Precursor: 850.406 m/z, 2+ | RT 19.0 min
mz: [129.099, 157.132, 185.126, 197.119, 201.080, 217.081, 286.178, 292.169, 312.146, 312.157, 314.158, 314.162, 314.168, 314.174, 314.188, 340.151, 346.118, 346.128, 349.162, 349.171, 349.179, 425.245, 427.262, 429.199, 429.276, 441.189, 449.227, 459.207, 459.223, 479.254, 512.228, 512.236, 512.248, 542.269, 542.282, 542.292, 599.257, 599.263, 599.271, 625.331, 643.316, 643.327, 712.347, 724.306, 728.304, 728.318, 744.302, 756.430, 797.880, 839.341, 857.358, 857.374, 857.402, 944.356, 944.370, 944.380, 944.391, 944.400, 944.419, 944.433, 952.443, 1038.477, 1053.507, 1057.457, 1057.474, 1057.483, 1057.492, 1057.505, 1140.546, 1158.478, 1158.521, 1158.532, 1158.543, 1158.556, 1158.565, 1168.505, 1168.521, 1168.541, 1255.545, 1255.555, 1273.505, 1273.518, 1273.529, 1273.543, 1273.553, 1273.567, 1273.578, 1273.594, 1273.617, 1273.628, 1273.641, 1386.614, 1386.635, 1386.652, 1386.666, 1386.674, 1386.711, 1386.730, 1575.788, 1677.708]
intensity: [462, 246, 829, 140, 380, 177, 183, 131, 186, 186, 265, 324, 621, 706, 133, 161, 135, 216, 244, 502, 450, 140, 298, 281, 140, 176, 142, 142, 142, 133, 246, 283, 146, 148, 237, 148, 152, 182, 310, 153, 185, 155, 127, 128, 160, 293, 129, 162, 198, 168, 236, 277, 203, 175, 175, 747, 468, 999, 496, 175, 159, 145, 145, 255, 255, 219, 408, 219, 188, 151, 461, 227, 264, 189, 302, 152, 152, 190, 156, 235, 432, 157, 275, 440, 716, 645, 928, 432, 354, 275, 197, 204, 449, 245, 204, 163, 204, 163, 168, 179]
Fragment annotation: y_3 +KDS (349.171), y_4 +Y (512.236), y_5 +S (599.271), y_6 +E (728.304), y_7 +E (857.358), y_8 +S (944.380), y_9 +L (1057.474), y_10 +T (1158.521), y_11 +D (1273.543), y_12 +L (1386.635), b_2 +IA (185.126), b_3 +E (314.174), b_4 +L (427.262), b_5 +D (542.282), b_6 +T (643.327), b_7 +L (756.430), b_14++ (797.880), y_7-H2O (839.341), y_11-H2O (1255.545), b_6-H2O (625.331), a_2 (157.132), a_3 (286.178), int(SEE) (346.128), int(AELD) (429.199), int(ELDT) (459.207)
Proposed peptide: IAELDTLSEESYKDS, 99%
Theoretical neutral mass: 1698.7836 Da
Share of listed intensity explained: 29%
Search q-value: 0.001
Measured neutral mass: 1698.797 Da
Stretches of unproven order: I1-A2, K13-D14

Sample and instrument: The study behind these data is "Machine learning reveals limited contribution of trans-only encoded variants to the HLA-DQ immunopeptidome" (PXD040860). Species of origin: Homo sapiens. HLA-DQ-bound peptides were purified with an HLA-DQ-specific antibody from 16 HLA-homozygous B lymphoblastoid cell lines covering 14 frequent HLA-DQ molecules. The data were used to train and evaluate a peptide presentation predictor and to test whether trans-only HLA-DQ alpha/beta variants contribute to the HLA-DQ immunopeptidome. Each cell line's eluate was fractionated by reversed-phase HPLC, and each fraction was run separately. Recorded for this sample: run type: fraction series; strain: IHW09093; material: HLA-homozygous B lymphoblastoid cells; medium: RPMI with 15% fetal bovine serum and sodium pyruvate; extract: HLA-DQ-bound peptides (SPVL3 antibody affinity eluate); fraction: RP-HPLC fraction 20. No enzymatic digestion preceded the measurement of these peptides. What were the spectra measured on? TripleTOF 5600.